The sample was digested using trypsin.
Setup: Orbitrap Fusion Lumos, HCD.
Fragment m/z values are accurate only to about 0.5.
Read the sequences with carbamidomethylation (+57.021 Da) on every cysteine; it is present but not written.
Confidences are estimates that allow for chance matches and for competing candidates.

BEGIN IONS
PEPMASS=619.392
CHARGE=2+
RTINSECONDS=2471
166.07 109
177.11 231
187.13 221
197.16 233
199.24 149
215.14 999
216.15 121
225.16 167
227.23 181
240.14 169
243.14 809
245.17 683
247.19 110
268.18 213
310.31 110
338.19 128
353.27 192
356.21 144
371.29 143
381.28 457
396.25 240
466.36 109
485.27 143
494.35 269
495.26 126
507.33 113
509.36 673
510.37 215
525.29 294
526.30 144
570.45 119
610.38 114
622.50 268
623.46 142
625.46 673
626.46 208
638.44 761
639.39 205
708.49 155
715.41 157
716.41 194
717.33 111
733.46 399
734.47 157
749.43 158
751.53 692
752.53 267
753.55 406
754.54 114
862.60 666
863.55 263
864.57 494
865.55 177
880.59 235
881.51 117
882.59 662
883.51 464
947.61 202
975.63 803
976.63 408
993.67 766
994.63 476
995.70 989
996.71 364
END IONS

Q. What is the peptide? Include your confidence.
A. ELIEKPGLLLL, 0.99

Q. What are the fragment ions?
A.
| m/z | ion |
|---|---|
| 215.14 | a(2) |
| 225.16 | b(2)-H2O |
| 227.23 | y(2)-H2O |
| 243.14 | b(2) |
| 245.17 | y(2) |
| 338.19 | b(3)-H2O |
| 356.21 | b(3) |
| 485.27 | b(4) |
| 610.38 | p-H2O 2+ |
| 625.46 | y(6) |
| 626.46 | y(6) M+1 |
| 749.43 | b(7)-H2O |
| 753.55 | y(7) |
| 754.54 | y(7) M+1 |
| 880.59 | b(8) |
| 881.51 | b(8) M+1 |
| 882.59 | y(8) |
| 883.51 | y(8) M+1 |
| 975.63 | b(9)-H2O |
| 976.63 | b(9)-H2O M+1 |
| 993.67 | b(9) |
| 994.63 | b(9) M+1 |
| 995.70 | y(9) |
| 996.71 | y(9) M+1 |

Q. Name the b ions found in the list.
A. b2, b3, b4, b8 and b9.